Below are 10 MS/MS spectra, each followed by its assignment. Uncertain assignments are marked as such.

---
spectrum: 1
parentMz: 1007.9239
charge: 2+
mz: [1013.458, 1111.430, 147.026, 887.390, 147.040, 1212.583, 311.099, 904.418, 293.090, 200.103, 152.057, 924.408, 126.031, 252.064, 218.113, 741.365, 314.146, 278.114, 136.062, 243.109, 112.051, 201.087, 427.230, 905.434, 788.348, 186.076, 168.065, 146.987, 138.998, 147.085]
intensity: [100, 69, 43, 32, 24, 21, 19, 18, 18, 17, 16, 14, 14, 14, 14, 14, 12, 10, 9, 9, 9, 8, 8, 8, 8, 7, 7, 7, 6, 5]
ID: QNALQDAYPEGDS[+79.9663]QSLQA (confidence 0.50) / QNALQDAYPEGDSQS[+79.9663]LQA (confidence 0.35)
Localization is not certain.
Taxon: Exaiptasia diaphana
Fragment matches (top candidate):
218.113 → y2+
1111.430 → y10+
243.109 → b2+
314.146 → b3+
427.230 → b4+
904.418 → b8+
200.103 → y2-H2O+
201.087 → y2-NH3+
1013.458 → y10-H3PO4+
887.390 → b8-NH3+

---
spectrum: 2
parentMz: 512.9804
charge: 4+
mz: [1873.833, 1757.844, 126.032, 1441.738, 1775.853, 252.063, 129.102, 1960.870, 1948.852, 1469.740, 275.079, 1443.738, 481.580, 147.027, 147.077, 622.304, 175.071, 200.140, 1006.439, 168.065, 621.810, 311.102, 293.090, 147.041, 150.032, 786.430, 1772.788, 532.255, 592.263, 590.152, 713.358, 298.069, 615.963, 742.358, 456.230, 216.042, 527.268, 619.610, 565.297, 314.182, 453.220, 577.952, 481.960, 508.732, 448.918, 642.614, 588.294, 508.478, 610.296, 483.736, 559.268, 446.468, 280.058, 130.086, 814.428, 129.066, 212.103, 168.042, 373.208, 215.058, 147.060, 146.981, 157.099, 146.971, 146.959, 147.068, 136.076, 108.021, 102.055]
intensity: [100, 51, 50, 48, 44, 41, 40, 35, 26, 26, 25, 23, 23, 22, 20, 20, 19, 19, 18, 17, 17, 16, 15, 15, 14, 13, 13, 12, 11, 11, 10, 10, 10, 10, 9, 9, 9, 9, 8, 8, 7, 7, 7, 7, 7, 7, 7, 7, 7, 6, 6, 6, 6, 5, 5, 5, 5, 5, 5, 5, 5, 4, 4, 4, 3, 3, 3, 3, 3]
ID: SSTTRPSTS[+79.9663]PSHNTASHGR with an M+1 precursor (confidence 0.45) / SSTTRPS[+79.9663]TSPSHNTASHGR with an M+1 precursor (confidence 0.15) / SSTTRPST[+79.9663]SPSHNTASHGR with an M+1 precursor (confidence 0.10) / SSTT[+79.9663]RPSTSPSHNTASHGR with an M+1 precursor (confidence 0.05)
Localization is not certain.
Fragment matches (top candidate):
456.230 → y4+
527.268 → y5+
742.358 → y7+
532.255 → y10++
1772.788 → y16+
1873.833 → y17+
1960.870 → y18+
175.071 → b2+
1775.853 → y17-H3PO4+
147.077 → a2+
508.478 → parent-NH3++++
508.732 → parent-NH3++++ iso1

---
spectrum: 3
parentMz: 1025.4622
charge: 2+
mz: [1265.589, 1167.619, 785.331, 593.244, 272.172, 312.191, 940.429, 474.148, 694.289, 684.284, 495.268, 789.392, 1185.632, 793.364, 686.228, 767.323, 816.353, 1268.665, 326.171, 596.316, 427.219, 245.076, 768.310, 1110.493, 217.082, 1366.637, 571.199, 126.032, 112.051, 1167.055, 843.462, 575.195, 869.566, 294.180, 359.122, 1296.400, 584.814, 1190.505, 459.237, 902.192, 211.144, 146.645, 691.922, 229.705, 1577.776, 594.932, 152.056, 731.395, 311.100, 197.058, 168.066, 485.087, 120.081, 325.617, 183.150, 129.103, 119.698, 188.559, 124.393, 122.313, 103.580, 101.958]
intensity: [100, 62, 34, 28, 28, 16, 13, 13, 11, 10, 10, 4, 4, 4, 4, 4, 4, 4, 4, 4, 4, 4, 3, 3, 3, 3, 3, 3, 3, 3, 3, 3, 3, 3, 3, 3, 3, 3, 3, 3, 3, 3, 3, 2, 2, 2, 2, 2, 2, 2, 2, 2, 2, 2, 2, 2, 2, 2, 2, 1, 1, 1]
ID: DENDPLTPEVFVTPGS[+79.9663]PR (confidence 0.99)
Calculated mass: 2048.9092 Da | Bonds covered: 11 of 17
Fragment matches:
272.172 → y2+
593.244 → y5+
694.289 → y6+
793.364 → y7+
940.429 → y8+
1265.589 → y11+
1366.637 → y12+
245.076 → b2+
359.122 → b3+
474.148 → b4+
571.199 → b5+
684.284 → b6+
785.331 → b7+
1110.493 → b10+
495.268 → y5-H3PO4+
596.316 → y6-H3PO4+
1167.619 → y11-H3PO4+
1268.665 → y12-H3PO4+
767.323 → b7-H2O+
768.310 → b7-NH3+
217.082 → a2+
183.150 → int PL-CO
211.144 → int PL
294.180 → int PLT-H2O
312.191 → int PLT
326.171 → int DPL
427.219 → int DPLT
120.081 → imm(F)

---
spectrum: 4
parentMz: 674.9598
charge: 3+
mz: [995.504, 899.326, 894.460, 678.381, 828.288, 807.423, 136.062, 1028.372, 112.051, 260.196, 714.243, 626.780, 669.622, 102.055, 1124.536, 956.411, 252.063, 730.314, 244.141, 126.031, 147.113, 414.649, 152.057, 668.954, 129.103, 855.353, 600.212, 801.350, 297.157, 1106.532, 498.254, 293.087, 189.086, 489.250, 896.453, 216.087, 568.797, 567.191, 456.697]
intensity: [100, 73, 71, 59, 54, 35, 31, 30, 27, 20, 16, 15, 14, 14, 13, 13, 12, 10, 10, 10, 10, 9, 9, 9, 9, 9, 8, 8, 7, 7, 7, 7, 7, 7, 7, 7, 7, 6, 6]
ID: RSS[+79.9663]SSENAETSEN[+0.9840]GFVLK (confidence 0.85)
Calculated mass: 2021.8579 Da | Bonds covered: 10 of 17 | Taxon: Exaiptasia diaphana
Fragment matches:
147.113 → y1+
260.196 → y2+
678.381 → y6+
807.423 → y7+
894.460 → y8+
995.504 → y9+
498.254 → y9++
1124.536 → y10+
244.141 → b2+
714.243 → b6+
828.288 → b7+
414.649 → b7++
899.326 → b8+
1028.372 → b9+
129.103 → y1-H2O+
489.250 → y9-H2O++
1106.532 → y10-H2O+
567.191 → b5-H2O+
730.314 → b7-H3PO4+
801.350 → b8-H3PO4+
600.212 → b11-NH3++
668.954 → parent-H2O+++
189.086 → int TS
102.055 → imm(E)

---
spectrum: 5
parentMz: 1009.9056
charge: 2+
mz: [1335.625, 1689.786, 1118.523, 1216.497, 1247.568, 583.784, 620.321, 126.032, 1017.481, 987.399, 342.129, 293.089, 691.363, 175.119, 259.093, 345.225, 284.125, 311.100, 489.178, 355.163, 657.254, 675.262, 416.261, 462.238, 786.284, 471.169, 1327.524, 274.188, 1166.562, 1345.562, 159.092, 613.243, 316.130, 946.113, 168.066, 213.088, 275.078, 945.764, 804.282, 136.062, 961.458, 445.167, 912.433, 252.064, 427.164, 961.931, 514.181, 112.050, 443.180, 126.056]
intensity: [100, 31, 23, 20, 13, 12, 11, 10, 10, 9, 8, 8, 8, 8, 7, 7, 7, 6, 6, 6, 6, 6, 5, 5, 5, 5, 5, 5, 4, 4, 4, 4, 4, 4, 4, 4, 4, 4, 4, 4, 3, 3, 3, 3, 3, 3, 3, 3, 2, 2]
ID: QTEEWETQS[+79.9663]EAGM[+15.9949]AAVR (confidence 0.90)
Calculated mass: 2017.8089 Da | Bonds covered: 9 of 16 | Taxon: Exaiptasia diaphana
Fragment matches:
175.119 → y1+
274.188 → y2+
345.225 → y3+
416.261 → y4+
620.321 → y6+
691.363 → y7+
987.399 → y9+
1216.497 → y11+
1345.562 → y12+
1017.481 → y10-H3PO4+
1118.523 → y11-H3PO4+
1247.568 → y12-H3PO4+
1327.524 → y12-H2O+
213.088 → b2-NH3+
342.129 → b3-NH3+
471.169 → b4-NH3+
657.254 → b5-NH3+
786.284 → b6-NH3+
159.092 → imm(W)

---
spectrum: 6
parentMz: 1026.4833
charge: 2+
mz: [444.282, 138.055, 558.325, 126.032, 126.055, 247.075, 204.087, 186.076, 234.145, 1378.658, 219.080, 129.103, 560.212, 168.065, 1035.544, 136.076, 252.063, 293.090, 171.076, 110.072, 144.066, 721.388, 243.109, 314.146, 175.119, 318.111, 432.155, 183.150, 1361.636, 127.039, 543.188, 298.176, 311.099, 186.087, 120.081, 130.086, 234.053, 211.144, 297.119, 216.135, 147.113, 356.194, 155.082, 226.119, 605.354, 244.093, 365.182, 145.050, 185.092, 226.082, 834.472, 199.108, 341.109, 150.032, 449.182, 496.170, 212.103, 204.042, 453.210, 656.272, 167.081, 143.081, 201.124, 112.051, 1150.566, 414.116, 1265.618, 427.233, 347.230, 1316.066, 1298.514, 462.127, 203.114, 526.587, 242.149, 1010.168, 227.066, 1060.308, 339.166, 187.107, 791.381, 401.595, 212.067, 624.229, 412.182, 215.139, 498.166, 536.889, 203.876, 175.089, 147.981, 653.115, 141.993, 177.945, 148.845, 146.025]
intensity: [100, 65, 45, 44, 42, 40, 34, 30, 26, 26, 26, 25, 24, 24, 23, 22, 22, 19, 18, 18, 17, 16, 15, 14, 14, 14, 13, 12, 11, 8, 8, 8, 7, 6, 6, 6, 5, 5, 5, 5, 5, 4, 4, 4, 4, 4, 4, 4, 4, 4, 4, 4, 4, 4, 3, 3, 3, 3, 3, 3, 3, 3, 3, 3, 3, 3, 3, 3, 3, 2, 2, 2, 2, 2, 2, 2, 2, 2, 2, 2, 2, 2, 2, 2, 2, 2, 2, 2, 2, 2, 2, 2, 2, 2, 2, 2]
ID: DMANQINNDGGSLYNPLSK with an M+1 precursor (confidence 0.99)
Calculated mass: 2049.9426 Da | Bonds covered: 14 of 18
Fragment matches:
147.113 → y1+
234.145 → y2+
347.230 → y3+
444.282 → y4+
558.325 → y5+
721.388 → y6+
834.472 → y7+
1035.544 → y10+
1150.566 → y11+
1378.658 → y13+
247.075 → b2+
318.111 → b3+
432.155 → b4+
560.212 → b5+
129.103 → y1-H2O+
130.086 → y1-NH3+
216.135 → y2-H2O+
1361.636 → y13-NH3+
543.188 → b5-NH3+
656.272 → b6-NH3+
219.080 → a2+
183.150 → int PL-CO
186.087 → int AN
201.124 → int SL
211.144 → int PL
212.103 → int NP
242.149 → int QI
243.109 → int NQ
298.176 → int PLS
314.146 → int ANQ
356.194 → int NQI
427.233 → int ANQI
136.076 → imm(Y)

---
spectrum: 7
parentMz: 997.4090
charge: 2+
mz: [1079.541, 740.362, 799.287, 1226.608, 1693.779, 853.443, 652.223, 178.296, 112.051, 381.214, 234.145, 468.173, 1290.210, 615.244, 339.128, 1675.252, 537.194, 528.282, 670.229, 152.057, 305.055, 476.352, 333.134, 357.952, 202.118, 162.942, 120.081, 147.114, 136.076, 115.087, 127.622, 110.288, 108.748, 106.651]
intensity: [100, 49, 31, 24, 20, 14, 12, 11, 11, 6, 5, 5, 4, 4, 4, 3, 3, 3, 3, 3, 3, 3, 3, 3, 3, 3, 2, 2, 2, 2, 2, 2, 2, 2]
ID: DSS[+79.9663]GPDEFPELPDFFSK (confidence 0.85) / DS[+79.9663]SGPDEFPELPDFFSK (confidence 0.15)
Localization is not certain.
Calculated mass: 1992.8030 Da | Bonds covered: 8 of 16 | Taxon: Exaiptasia diaphana
Fragment matches (top candidate):
147.114 → y1+
234.145 → y2+
381.214 → y3+
528.282 → y4+
740.362 → y6+
853.443 → y7+
1079.541 → y9+
1226.608 → y10+
1693.779 → y15-H3PO4+
670.229 → b7-H3PO4+
120.081 → imm(F)

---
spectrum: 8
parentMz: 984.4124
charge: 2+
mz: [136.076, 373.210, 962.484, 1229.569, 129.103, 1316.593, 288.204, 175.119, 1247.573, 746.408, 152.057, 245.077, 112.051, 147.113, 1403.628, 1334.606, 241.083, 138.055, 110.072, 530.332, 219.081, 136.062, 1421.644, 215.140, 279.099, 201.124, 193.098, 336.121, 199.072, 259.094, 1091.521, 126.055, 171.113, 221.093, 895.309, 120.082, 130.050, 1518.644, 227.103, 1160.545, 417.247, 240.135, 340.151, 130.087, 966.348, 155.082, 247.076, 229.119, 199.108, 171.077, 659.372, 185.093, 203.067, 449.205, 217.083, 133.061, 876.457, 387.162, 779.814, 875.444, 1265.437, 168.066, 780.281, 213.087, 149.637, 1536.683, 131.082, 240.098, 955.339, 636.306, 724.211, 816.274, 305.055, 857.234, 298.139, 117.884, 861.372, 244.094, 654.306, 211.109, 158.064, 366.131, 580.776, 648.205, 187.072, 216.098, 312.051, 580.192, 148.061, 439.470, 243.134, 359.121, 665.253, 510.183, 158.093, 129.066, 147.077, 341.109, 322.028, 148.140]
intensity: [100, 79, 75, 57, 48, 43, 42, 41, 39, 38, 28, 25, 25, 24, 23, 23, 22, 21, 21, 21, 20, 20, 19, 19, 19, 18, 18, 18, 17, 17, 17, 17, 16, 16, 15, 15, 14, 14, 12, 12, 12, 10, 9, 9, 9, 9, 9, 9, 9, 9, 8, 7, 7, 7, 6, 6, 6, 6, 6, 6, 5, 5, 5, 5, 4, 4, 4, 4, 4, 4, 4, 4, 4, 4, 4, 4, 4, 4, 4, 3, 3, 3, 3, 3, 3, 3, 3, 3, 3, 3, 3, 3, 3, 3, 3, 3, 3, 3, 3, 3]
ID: IGYDSSSS[+79.9663]ESESELEIR (confidence 0.95)
Calculated mass: 1966.8045 Da | Bonds covered: 11 of 16
Fragment matches:
175.119 → y1+
288.204 → y2+
417.247 → y3+
530.332 → y4+
659.372 → y5+
746.408 → y6+
875.444 → y7+
962.484 → y8+
1091.521 → y9+
171.113 → b2+
449.205 → b4+
158.093 → y1-NH3+
1160.545 → y10-H3PO4+
580.776 → y10-H3PO4++
1247.573 → y11-H3PO4+
1334.606 → y12-H3PO4+
1421.644 → y13-H3PO4+
1536.683 → y14-H3PO4+
336.121 → int GYD
366.131 → int YDS
136.076 → imm(Y)

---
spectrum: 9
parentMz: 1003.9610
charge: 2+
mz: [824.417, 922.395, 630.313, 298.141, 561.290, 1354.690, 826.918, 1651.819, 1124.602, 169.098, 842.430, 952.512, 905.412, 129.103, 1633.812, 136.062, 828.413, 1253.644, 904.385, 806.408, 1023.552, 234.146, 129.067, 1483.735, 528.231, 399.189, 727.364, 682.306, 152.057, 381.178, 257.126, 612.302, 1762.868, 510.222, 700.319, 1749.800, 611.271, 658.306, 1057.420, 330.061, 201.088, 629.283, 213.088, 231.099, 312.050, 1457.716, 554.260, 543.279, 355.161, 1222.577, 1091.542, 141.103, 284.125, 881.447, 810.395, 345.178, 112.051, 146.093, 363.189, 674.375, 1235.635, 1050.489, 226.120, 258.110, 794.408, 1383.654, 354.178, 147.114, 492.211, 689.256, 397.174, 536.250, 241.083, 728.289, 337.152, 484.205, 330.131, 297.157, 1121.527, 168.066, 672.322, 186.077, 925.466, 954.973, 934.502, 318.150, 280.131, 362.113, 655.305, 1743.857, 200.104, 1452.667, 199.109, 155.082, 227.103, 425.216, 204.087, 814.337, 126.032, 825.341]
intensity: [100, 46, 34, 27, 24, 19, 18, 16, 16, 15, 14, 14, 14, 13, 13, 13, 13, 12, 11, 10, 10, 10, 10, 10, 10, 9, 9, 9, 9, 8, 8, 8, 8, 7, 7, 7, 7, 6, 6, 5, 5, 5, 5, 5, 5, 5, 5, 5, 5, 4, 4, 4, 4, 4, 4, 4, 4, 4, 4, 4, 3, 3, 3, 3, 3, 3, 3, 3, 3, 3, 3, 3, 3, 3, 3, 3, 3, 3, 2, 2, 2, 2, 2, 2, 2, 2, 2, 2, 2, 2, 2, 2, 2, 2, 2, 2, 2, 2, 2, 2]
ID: GAQPAETETAKPPS[+79.9663]PTESK with an M+1 precursor (confidence 0.99)
Calculated mass: 2004.9041 Da | Bonds covered: 16 of 18 | Taxon: Exaiptasia diaphana
Fragment matches:
147.114 → y1+
234.146 → y2+
363.189 → y3+
561.290 → y5+
728.289 → y6+
825.341 → y7+
922.395 → y8+
1050.489 → y9+
1121.527 → y10+
1222.577 → y11+
1452.667 → y13+
1749.800 → y16+
129.067 → b2+
257.126 → b3+
354.178 → b4+
425.216 → b5+
554.260 → b6+
655.305 → b7+
129.103 → y1-H2O+
345.178 → y3-H2O+
543.279 → y5-H2O+
630.313 → y6-H3PO4+
727.364 → y7-H3PO4+
824.417 → y8-H3PO4+
904.385 → y8-H2O+
952.512 → y9-H3PO4+
1023.552 → y10-H3PO4+
1124.602 → y11-H3PO4+
1253.644 → y12-H3PO4+
1354.690 → y13-H3PO4+
1483.735 → y14-H3PO4+
1651.819 → y16-H3PO4+
337.152 → b4-NH3+
536.250 → b6-H2O+
141.103 → int PA-CO
169.098 → int PA
199.109 → int PT
200.104 → int AQ
201.088 → int AE
213.088 → int ET-H2O
226.120 → int QP
231.099 → int ET
280.131 → int PAE-H2O
297.157 → int AQP
298.141 → int PAE
362.113 → int PPS[+79.9663]
399.189 → int PAET
528.231 → int PAETE
629.283 → int PAETET
689.256 → int PPS[+79.9663]PTE

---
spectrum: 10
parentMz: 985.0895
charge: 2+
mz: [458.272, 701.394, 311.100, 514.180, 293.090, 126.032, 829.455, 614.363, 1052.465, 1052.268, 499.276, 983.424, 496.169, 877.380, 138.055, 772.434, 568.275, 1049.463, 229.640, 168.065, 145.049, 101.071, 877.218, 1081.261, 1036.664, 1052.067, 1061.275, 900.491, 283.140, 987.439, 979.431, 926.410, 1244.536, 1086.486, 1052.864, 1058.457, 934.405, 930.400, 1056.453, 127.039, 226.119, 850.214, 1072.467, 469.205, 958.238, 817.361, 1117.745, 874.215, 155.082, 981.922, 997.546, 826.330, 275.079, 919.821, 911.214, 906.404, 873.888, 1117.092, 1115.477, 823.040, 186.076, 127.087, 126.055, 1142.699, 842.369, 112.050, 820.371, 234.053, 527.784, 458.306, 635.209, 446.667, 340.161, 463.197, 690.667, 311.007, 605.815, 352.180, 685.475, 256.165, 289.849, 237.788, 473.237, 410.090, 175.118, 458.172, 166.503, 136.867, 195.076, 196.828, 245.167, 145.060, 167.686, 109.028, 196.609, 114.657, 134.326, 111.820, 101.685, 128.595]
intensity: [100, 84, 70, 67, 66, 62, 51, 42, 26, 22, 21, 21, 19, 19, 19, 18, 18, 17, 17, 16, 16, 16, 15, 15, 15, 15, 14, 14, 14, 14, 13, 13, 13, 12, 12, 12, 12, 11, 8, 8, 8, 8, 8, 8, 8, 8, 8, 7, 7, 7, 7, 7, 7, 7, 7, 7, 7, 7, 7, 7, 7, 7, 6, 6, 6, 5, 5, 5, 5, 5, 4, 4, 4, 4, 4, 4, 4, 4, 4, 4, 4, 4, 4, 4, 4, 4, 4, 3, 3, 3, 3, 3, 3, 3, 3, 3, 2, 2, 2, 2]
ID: no reliable match

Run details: The biological material was derived from Exaiptasia diaphana. Digestion was done with trypsin. The software merged each recognised isotope cluster into one peak at charge 1.